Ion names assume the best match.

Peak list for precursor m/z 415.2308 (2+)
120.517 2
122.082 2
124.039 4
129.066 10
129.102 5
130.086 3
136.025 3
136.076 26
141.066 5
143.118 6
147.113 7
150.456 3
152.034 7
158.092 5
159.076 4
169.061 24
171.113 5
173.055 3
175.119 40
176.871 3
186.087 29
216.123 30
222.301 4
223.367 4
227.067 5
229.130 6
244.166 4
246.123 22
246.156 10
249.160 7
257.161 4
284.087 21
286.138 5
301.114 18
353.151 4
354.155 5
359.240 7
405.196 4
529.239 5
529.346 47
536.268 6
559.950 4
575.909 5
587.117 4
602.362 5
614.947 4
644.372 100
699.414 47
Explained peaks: internal LG-CO (143.12) | a2 (158.09) | b2-NH3 (169.06) | internal LG (171.11) | y1 (175.12) | b2 (186.09) | y2-NH3 (229.13) | y2 (246.16) | b3-NH3 (284.09) | internal DLG (286.14) | b3 (301.11) | y3 (359.24) | y5 (529.35) | y6 (644.37)
Potential peptides:
1) GQDLGLAR | 99%
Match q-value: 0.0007 | Species: Candidatus Thiodictyon | Measured neutral mass: 828.447 Da | Order not fixed by the main ion series: G1-Q2, L4-G5

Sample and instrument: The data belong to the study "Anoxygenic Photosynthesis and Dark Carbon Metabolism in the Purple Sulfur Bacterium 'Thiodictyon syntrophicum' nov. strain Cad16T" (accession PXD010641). This one is from Candidatus Thiodictyon syntrophicum str. Cad16. Experimental condition: strain: Cad16T; genome: GCA_002813775.1; material: cells from in situ dialysis bag culture; medium: autotrophic Pfennig's medium II; setting: Lake Cadagno chemocline, in situ. The peptides come from proteins digested with trypsin. Instrument and fragmentation method: Q Exactive, HCD.